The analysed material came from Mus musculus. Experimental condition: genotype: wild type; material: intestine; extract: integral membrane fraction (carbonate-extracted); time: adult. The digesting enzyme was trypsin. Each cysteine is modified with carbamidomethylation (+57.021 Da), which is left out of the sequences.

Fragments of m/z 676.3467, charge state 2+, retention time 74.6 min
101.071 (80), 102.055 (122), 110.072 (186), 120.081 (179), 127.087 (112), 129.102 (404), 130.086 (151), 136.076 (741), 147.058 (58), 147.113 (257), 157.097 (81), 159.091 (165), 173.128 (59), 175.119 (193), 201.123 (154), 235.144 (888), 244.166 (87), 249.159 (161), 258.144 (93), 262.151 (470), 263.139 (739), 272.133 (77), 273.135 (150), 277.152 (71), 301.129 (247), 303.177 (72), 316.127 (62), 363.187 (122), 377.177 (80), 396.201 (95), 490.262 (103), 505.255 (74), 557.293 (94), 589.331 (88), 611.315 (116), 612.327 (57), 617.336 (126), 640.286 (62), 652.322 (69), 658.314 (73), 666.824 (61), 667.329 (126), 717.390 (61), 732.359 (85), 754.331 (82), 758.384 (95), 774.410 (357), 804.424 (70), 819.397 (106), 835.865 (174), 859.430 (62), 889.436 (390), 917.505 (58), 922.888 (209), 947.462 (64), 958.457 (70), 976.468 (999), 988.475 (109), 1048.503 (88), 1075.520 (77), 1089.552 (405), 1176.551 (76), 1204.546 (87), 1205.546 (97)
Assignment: VYISN[+0.9840]GQVLDSR
Match confidence: 99%
Next best: n/a
Elemental formula: C58H94N16O21
Bond coverage: 10 of 11
Neutral mass: 1350.679 Da
Peak labels:
m/z 976.468: y9
m/z 235.144: a2
m/z 136.076: Imm-Y
m/z 263.139: b2
m/z 262.151: y2
m/z 1089.552: y10
m/z 889.436: y8
m/z 774.410: y7
m/z 175.119: y1
m/z 249.159: int. YI-CO
m/z 201.123: int. IS
m/z 490.262: y4
m/z 589.331: y5
m/z 101.071: Imm-Q
m/z 377.177: y3
m/z 277.152: int. YI
m/z 958.457: y9-H2O
m/z 717.390: y6
m/z 173.128: int. IS-CO